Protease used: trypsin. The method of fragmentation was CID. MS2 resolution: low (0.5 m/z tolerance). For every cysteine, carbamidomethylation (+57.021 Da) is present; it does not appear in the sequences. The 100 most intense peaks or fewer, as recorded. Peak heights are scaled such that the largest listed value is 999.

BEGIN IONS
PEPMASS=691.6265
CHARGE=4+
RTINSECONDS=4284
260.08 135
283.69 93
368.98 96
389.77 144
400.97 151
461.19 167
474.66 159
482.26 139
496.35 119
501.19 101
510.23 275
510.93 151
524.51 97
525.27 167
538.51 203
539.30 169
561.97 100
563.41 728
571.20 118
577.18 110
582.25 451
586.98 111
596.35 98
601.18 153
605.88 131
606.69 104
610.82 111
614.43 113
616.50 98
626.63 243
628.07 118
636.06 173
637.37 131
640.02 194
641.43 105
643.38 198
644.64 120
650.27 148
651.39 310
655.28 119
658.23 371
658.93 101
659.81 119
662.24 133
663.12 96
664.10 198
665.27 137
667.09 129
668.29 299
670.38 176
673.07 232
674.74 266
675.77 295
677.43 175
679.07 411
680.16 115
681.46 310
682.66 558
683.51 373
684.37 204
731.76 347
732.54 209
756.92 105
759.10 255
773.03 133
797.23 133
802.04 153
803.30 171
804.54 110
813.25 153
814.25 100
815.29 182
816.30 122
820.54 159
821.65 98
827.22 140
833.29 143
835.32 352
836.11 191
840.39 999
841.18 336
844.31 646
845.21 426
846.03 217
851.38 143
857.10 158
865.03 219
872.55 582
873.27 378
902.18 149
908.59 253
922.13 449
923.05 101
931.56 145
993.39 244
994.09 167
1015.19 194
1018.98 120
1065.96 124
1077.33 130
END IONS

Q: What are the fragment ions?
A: 260.08 y2 +LK, 731.76 y14(2+), 844.31 y17(2+) +PGA, 563.41 y17(3+), 908.59 y19(2+) +AG, 835.32 b8, 651.39 b14(2+), 865.03 b19(2+), 873.27 y18(2+) or b27(3+)

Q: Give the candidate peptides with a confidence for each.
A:
1. PFPSHVIGLAGPGAGAAEVIPHIEADLK | firm, 99%